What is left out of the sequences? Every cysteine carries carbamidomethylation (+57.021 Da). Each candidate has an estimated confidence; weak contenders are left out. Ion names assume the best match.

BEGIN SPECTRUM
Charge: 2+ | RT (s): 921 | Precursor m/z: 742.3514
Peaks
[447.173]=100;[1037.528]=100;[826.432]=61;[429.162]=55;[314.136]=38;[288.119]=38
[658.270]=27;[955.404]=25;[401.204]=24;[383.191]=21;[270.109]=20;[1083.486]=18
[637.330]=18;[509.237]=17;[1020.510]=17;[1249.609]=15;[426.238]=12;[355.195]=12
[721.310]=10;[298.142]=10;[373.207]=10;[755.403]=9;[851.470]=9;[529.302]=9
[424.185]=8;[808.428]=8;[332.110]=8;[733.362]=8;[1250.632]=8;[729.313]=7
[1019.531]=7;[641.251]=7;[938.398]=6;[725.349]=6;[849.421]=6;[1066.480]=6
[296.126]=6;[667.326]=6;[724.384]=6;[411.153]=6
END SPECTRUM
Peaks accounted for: {"y4": 447.173, "y6": 658.270, "y7": 729.313, "y9": 955.404, "b3": 288.119, "b4": 401.204, "b5": 529.302, "b8": 826.432, "b10": 1037.528, "b12": 1249.609, "y3-H2O": 332.110, "y4-H2O": 429.162, "y10-NH3": 1066.480, "b3-H2O": 270.109, "b4-H2O": 383.191, "b8-H2O": 808.428, "b10-NH3": 1020.510, "a4": 373.207, "int. PDT-H2O": 296.126, "int. PEA": 298.142, "int. PDT": 314.136, "int. KPE": 355.195, "int. PNPD": 424.185, "int. KPEA": 426.238, "int. PEAPN": 509.237}
Best hit: ADTLKPEAPNPDTD (high, 99%)
Mods: none | Elemental formula: C62H98N16O26 | Monoisotopic mass: 1482.6838 Da | Matched intensity: 83% | Bonds covered: 7 of 13 | Protein match: NADH-quinone oxidoreductase subunit D (nuoD, Q1D8S7) | Residues: 2-15 | Cleavage: one end was not made by the enzyme | Order not fixed by the main ion series: A1-T3, P6-E7, P9-N10, P11-D12, T13-D14

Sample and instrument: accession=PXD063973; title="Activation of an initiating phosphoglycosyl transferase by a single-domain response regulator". The sample originates from Myxococcus xanthus DK 1622. Sample conditions: strain: DK1622 background; material: cells. The protein sample was treated with trypsin for digestion. The peptide ions were fragmented by HCD; the mass spectrometer was Orbitrap Exploris 480.